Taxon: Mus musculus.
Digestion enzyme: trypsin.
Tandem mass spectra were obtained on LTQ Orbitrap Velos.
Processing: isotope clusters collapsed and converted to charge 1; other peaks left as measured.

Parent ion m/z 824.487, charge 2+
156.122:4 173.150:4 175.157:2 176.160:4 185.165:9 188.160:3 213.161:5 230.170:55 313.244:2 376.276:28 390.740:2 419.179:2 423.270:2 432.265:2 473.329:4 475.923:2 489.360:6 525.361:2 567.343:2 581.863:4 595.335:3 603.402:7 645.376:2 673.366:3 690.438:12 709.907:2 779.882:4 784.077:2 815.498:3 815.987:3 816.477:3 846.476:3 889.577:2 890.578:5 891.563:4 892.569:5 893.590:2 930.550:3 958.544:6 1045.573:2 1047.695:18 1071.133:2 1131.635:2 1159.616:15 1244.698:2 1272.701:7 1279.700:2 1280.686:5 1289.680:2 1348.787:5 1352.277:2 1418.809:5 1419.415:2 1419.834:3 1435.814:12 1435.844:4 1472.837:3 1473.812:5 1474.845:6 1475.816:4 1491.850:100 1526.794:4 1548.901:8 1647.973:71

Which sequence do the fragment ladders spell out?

The precursor's neutral mass is 1646.959 Da, given m/z 824.487 and charge 2+.

The y series is read from the C-terminus and starts from water plus a proton (19.018):
y1 376.276: +357.258 = K(+229.16)
y2 489.360: +113.084 = L/I
y3 603.402: +114.042 = N
y4 690.438: +87.036 = S
y5 1047.695: +357.257 = K(+229.16)
y ion 1348.787: +301.092 = maybe D + W; order not shown
y ion 1435.814: +87.027 = S
y ion 1548.901: +113.087 = L/I
Spacing between the final y ion and MH+: 99.07 = V

b series | from N-terminus | start H+ (1.007):
b2 213.161: +212.154 = maybe L/I + V; order not shown
b ion 958.544: +745.383 = residues not identified by this step
b ion 1045.573: +87.029 = S
b ion 1159.616: +114.043 = N
b ion 1272.701: +113.085 = L/I
Beyond the last b ion, up to the whole peptide (MH+, less water): 357.26 = K(+229.16)

These singly charged ions give only part of the sequence: VLS[301.092]K(+229.16)SNLK(+229.16). Any L could be I.

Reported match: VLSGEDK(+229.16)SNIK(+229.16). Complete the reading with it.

301.092: GED, 301.091 by calculation
Whole peptide: calculated 1646.961 Da, measured 1646.959.

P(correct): 0.99
Marked peaks:
y1	376.276
y2	489.360
y3	603.402
y4	690.438
y5	1047.695
y6++	581.863
y8	1348.787
y9	1435.814
y10	1548.901
b2	213.161
b7	958.544
b8	1045.573
b9	1159.616
b10	1272.701
a2	185.165
a7	930.550
a10	1244.698
prec	1647.973
tag ion	230.170